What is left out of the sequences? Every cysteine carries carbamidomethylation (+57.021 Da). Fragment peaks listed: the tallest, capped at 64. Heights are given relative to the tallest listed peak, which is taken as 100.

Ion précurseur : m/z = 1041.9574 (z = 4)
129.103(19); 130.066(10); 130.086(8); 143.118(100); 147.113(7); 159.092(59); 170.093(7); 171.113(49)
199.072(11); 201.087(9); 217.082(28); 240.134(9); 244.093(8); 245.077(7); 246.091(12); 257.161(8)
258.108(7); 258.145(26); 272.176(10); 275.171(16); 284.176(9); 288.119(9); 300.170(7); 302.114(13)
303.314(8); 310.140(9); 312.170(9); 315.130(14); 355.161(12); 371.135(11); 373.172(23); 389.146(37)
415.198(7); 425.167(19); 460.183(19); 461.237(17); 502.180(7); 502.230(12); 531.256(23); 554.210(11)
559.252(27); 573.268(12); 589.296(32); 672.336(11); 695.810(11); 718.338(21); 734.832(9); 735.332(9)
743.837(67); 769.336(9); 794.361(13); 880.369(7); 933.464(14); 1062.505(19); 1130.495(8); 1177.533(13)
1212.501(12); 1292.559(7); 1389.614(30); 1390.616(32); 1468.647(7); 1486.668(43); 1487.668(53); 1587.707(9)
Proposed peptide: AVSDWIDEQEKGNSELSEAENMDTPPDDESKEGAGEQK (prob. 90%)
Modifications: none; Elemental formula: C170H262N46O74S; Error: +3.2 ppm; Bonds covered: 17 of 37; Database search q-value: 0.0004; Precursor neutral mass: 4163.800 Da; Order not fixed by the main ion series: A1-V2, D7-D23, S30-K31, G33-A34, G35-E36
Fragment annotation: y1-H2O at 129.103, y1-NH3 at 130.086, a2 at 143.118, y1 at 147.113, immonium W at 159.092, b2 at 171.113, internal-SE-H2O at 199.072, internal-EA at 201.087, internal-SE at 217.082, b3-H2O at 240.134, internal-EN at 244.093, internal-DE at 245.077, internal-NM at 246.091, y2-H2O at 257.161, internal-EQ at 258.108, b3 at 258.145, internal-WI-CO at 272.176, y2 at 275.171, internal-SEA at 288.119, internal-WI at 300.170, internal-DW at 302.114, internal-PPD at 310.140, internal-AEN at 315.130, b4-H2O at 355.161, internal-SDW-H2O at 371.135, b4 at 373.172, internal-SDW at 389.146, internal-DWI at 415.198, internal-PPDD at 425.167, y4 at 461.237, internal-DEQE at 502.180, internal-SDWI at 502.230, a5 at 531.256, internal-PPDDE at 554.210, b5 at 559.252, y6 at 589.296, b6 at 672.336, y7 at 718.338, y14-H2O++ at 734.832, y14-H2O++ isotope at 735.332, y14++ at 743.837, y15++ at 794.361, y9 at 933.464, y10 at 1062.505, y11 at 1177.533, y12 at 1292.559, y13 at 1389.614, y13 isotope at 1390.616, y14-H2O at 1468.647, y14 at 1486.668, y14 isotope at 1487.668, y15 at 1587.707

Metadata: Sample source (organism): Mus musculus. Experimental condition: strain: C57BL/6J; material: isolated lung alveolar type 2 cells; genotype: wild type (WT/CreERT). Proteins were digested with trypsin. Acquired on Q Exactive HF with HCD.